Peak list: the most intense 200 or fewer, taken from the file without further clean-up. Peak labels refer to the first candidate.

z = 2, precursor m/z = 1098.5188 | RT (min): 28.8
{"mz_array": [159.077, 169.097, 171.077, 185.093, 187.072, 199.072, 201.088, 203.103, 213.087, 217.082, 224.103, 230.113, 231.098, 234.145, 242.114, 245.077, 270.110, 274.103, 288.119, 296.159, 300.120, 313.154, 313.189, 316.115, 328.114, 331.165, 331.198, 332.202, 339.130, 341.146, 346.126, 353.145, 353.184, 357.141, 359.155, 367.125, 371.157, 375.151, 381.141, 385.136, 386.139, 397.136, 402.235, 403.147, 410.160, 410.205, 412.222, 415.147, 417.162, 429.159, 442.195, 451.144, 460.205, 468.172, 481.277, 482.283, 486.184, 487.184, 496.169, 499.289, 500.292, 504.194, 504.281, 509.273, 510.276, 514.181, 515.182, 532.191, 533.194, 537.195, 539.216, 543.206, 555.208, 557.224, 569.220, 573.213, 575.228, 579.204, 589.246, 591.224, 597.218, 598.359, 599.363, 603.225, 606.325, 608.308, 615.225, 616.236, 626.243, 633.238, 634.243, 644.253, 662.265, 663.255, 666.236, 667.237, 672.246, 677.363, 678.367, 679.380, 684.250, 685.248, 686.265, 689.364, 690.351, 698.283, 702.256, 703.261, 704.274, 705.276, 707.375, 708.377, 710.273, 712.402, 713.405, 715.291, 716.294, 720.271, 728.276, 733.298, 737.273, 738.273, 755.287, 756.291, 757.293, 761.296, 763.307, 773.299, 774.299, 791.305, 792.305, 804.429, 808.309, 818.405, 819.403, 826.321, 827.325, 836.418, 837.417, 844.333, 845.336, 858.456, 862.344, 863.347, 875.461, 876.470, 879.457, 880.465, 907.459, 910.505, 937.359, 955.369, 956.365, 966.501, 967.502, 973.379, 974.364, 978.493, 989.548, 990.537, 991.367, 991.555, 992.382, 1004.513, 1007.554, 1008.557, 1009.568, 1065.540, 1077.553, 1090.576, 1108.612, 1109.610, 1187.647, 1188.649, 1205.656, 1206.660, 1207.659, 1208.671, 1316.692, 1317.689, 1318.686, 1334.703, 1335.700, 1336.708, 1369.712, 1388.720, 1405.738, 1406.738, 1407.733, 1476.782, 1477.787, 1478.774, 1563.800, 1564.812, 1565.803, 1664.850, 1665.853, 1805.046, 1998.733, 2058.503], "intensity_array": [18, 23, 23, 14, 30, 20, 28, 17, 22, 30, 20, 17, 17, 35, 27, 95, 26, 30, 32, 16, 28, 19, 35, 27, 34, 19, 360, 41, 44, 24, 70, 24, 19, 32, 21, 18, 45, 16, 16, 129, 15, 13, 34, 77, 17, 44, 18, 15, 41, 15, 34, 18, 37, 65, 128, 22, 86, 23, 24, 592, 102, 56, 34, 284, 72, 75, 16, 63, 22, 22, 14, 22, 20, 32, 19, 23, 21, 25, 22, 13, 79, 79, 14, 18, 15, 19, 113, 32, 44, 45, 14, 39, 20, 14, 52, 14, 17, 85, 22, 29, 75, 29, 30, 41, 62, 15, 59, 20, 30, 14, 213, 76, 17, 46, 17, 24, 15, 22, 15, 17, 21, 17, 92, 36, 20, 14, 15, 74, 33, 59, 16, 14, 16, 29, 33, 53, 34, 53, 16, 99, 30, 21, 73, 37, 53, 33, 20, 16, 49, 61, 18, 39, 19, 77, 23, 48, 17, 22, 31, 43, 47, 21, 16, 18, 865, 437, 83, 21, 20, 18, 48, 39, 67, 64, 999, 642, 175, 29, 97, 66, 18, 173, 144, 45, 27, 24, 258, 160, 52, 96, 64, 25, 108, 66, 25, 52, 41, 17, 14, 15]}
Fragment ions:
mz,ion
234.15,y2 +SK
331.20,y3 +P
402.24,y4 +A
499.29,y5 +P
598.36,y6 +V
712.40,y7 +N
910.51,y9 +PT
1007.55,y10 +P
1108.61,y11 +T
1205.66,y12 +P
1334.70,y13 +E
1405.74,y14 +A
1476.78,y15 +A
1563.80,y16 +S
1664.85,y17 +T
217.08,b2 +ES
288.12,b3 +A
403.15,b4 +D
532.19,b5 +E
633.24,b6 +T
720.27,b7 +S
791.31,b8 +A
862.34,b9 +A
313.19,y3-H2O
481.28,y5-H2O
989.55,y10-H2O
990.54,y10-NH3
1187.65,y12-H2O
1316.69,y13-H2O
1388.72,y14-NH3
199.07,b2-H2O
270.11,b3-H2O
385.14,b4-H2O
514.18,b5-H2O
615.23,b6-H2O
702.26,b7-H2O
773.30,b8-H2O
844.33,b9-H2O
973.38,b10-H2O
375.15,a4
504.19,a5
763.31,a8
159.08,internal SA
169.10,internal PA
185.09,internal PS
187.07,internal AD
201.09,internal AE
203.10,internal ET-CO
213.09,internal ET-H2O
230.11,internal SAA
231.10,internal ET
245.08,internal DE
274.10,internal SAD
296.16,internal PTP
313.15,internal PTN
316.12,internal ADE
328.11,internal DET-H2O
331.17,internal TSAA
346.13,internal DET
353.18,internal PAPS
359.16,internal SAAE
410.21,internal PPTN
412.22,internal PTNV
417.16,internal ADET
509.27,internal PPTNV
606.33,internal PPTNVP
608.31,internal PTPPTN
332.20,y3 isotope
386.14,b4-H2O isotope
482.28,y5-H2O isotope
500.29,y5 isotope
510.28,internal PPTNV isotope
515.18,b5-H2O isotope
533.19,b5 isotope
599.36,y6 isotope
634.24,b6 isotope
703.26,b7-H2O isotope
713.41,y7 isotope
774.30,b8-H2O isotope
792.31,b8 isotope
845.34,b9-H2O isotope
863.35,b9 isotope
1008.56,y10 isotope
1009.57,y10 2nd isotope
1109.61,y11 isotope
1188.65,y12-H2O isotope
1206.66,y12 isotope
1207.66,y12 2nd isotope
1208.67,y12 3rd isotope
1317.69,y13-H2O isotope
1318.69,y13-H2O 2nd isotope
1335.70,y13 isotope
1336.71,y13 2nd isotope
1406.74,y14 isotope
1407.73,y14 2nd isotope
1477.79,y15 isotope
1564.81,y16 isotope
1565.80,y16 2nd isotope
1665.85,y17 isotope
Possible peptides:
- ESADETSAAEPTPPTNVPAPSK (near certain)
Modifications: none
Elemental formula: C92H146N24O38
Calculated mass: 2195.0230 Da
Precursor mass error: +0.0 ppm
Share of listed intensity explained: 74%
Cleavages seen: 18 of 21
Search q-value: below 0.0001

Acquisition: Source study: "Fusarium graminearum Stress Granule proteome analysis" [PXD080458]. Species of origin: Fusarium graminearum. The sample: extract: stress granule-enriched fraction. The proteins were cleaved with trypsin. The data come from Q Exactive.